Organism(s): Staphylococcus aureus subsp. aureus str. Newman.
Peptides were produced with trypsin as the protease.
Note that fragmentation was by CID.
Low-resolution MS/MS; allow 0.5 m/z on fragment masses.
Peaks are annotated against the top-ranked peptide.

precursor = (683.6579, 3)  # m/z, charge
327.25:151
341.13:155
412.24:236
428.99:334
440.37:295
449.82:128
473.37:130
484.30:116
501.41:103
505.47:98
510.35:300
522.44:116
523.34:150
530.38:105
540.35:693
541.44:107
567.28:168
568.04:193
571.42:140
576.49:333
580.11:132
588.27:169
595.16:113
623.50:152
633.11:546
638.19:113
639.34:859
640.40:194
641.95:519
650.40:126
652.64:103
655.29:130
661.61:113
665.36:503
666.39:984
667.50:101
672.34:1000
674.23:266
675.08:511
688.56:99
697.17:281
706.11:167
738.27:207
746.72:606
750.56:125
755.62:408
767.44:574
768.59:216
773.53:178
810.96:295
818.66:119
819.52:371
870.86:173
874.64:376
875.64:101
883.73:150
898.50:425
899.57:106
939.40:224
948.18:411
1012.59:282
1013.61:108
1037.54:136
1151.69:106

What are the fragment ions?
412.24 [y3], 449.82 [y7++], 510.35 [b9-H2O++], 523.34 [y4-NH3], 530.38 [b4], 540.35 [y4], 541.44 [y4 13C], 567.28 [b10-H2O++], 576.49 [b10++], 588.27 [y9++], 639.34 [y5], 640.40 [y5 13C], 641.95 [b11++], 706.11 [b12++], 755.62 [b13++], 767.44 [y6], 768.59 [y6 13C], 773.53 [b7], 819.52 [b14++], 874.64 [b15-H2O++ or b8], 883.73 [b15++], 898.50 [y7], 899.57 [y7 13C], 948.18 [b16++], 1012.59 [y8], 1013.61 [y8 13C], 1037.54 [b9], 1151.69 [b10]

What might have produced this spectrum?
YQHTTAATYNMQVQQEK[Label:13C(6)15N(2)] - 99%

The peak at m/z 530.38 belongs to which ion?
Identity of m/z 530.38: b4 - the first 4 residues (YQHT), charge 1+.

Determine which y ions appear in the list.
y3, y4, y5, y6, y7, y8 and y9.